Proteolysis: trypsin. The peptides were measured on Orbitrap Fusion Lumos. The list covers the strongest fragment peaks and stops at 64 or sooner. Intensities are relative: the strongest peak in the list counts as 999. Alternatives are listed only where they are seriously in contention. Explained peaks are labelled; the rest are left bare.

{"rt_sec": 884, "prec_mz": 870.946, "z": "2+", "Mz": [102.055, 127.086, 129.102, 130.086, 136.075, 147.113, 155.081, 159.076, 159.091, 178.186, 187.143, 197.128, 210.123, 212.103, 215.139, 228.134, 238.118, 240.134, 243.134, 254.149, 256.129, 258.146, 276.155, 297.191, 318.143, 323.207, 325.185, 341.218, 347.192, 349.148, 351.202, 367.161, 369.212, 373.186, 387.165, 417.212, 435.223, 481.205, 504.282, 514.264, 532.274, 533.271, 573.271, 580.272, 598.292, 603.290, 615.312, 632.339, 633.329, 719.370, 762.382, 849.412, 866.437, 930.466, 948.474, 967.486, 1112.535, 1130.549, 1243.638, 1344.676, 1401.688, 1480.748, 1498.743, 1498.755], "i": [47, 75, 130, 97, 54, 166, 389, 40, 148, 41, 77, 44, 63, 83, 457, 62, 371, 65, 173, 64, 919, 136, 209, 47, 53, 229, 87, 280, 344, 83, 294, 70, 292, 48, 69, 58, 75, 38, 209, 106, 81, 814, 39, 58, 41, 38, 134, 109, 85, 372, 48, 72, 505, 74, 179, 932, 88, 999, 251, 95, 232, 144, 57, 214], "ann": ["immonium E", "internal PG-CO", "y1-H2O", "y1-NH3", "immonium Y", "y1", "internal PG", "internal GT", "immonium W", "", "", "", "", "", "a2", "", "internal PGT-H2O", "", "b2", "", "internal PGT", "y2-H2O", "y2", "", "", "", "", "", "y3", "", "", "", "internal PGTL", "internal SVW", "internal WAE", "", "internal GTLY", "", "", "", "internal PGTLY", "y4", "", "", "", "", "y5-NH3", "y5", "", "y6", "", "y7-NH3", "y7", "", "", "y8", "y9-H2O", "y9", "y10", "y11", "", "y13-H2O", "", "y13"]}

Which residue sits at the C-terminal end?
K, that is, lysine.

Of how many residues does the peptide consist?
15 residues in total.

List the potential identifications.
LEPGTLYTFSVWAEK
Probability correct: 99%

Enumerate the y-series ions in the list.
y1, y2, y3, y4, y5, y6, y7, y8, y9, y10, y11 and y13.

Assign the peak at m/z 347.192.
m/z 347.192 is y3: the last 3 residues (AEK), charge 1+.

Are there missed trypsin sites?
No.